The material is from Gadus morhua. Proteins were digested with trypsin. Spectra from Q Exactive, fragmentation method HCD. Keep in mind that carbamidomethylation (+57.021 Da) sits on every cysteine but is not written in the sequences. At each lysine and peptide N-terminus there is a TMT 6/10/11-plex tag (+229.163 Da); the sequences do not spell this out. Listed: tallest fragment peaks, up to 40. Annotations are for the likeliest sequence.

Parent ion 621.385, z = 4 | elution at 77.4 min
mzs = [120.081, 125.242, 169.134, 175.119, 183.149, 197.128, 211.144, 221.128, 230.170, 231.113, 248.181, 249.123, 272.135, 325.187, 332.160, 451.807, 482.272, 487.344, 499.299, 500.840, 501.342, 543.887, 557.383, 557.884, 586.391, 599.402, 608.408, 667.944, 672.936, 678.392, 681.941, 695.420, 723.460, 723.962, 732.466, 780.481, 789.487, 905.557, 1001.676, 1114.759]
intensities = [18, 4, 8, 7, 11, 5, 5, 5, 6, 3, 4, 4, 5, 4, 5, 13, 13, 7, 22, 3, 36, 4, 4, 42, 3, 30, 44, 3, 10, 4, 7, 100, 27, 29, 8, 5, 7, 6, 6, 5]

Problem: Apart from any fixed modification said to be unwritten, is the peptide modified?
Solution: Negative.

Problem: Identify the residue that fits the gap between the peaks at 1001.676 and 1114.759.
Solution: Between the peaks lies a gap of 113.083, matching leucine or isoleucine (L/I), for which the residue mass is 113.084.

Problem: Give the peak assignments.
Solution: y1 +R 175.12; y4 +PLN 499.30; y6 +PV 695.42; y8 +PL 905.56; b4²⁺ 451.81; b5 +V 1001.68; b5²⁺ 501.34; b6 +I 1114.76; b6²⁺ 557.88; b7²⁺ +T 608.41; b8²⁺ +F 681.94; b9²⁺ +T 732.47; b10²⁺ +N 789.49; y2-NH3 272.14; y4-NH3 482.27; y6-NH3 678.39; b7-H2O²⁺ 599.40; b8-H2O²⁺ 672.94; b9-H2O²⁺ 723.46; b10-H2O²⁺ 780.48; PV-CO internal 169.13; PL-CO internal 183.15; PV internal 197.13; PL internal 211.14; TF-CO internal 221.13; TF-H2O internal 231.11; TF internal 249.12; NPL internal 325.19; imm. F 120.08; intact tag 230.17; b9-H2O²⁺ M+1 723.96

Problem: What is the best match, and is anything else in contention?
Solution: KITTVITFTNPLPVPLNR
Match confidence: very high

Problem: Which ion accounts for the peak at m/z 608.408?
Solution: m/z 608.408 is labelled b7²⁺, which refers to the first 7 residues (KITTVIT), charge 2+.

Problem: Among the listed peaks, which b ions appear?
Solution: b4, b5, b6, b7, b8, b9 and b10.

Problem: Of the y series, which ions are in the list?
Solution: y1, y4, y6 and y8.